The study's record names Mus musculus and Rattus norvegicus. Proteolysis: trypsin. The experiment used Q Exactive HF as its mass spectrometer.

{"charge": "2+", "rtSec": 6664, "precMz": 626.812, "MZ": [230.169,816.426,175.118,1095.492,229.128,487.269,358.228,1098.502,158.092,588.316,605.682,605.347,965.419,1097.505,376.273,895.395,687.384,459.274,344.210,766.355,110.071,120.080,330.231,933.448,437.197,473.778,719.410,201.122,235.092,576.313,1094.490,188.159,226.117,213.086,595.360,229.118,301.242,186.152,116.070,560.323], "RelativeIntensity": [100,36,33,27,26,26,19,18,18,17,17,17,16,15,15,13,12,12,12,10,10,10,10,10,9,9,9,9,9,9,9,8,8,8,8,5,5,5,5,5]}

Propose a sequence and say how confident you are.
(+229.16)-QETVEC(+45.99)LR
Estimated probability: 99%

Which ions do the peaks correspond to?
cleaved tag	230.169
b5	816.426
y1	175.118
b2	487.269
b1	358.228
y1-NH3	158.092
b3	588.316
b6	965.419
y7	895.395
b4	687.384
a2	459.274
y6	766.355
a1	330.231
y3	437.197
a3	560.323